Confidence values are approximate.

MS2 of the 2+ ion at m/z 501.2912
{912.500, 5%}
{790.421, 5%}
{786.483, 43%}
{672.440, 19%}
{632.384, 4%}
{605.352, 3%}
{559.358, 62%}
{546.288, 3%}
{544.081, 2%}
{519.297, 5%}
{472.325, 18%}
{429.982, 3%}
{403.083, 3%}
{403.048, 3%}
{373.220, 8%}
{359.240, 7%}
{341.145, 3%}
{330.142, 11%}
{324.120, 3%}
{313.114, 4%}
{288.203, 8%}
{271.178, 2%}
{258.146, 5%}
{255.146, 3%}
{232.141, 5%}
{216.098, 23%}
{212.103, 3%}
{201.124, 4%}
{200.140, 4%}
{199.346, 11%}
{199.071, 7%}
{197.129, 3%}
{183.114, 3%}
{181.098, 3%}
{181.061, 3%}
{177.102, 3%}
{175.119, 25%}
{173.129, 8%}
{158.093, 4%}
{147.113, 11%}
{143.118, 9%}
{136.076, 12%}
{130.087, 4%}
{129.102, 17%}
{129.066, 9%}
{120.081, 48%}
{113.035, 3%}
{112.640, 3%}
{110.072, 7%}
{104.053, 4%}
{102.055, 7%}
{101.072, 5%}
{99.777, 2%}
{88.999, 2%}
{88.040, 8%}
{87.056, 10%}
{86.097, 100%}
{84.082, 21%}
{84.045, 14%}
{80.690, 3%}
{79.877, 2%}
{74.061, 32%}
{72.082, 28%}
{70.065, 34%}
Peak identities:
  175.119 y1
  288.203 y2
  359.240 y3
  472.325 y4
  559.358 y5
  672.440 y6
  786.483 y7
  216.098 b2
  330.142 b3
  158.093 y1-NH3
  271.178 y2-NH3
  199.071 b2-NH3
  313.114 b3-NH3
  74.061 a1
  173.129 internal-LS-CO
  183.114 internal-LS-H2O
  201.124 internal-LS
  86.097 L/I immonium
  87.056 N immonium
Peptide matches:
- TNNLSLALR	99%
PTMs: none
Molecular formula: C42H76N14O14
Monoisotopic mass: 1000.5665 Da
Mass error: +1.3 ppm
Share of listed intensity explained: 53%
Bonds covered: 7 of 8
Taxon: Schistosoma mansoni
Observed mass: 1000.568 Da

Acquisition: The sample was obtained from Schistosoma mansoni. Recorded for this sample: material: esophageal fragment; time: adult, 45 days after mouse infection. Proteolysis was carried out with trypsin.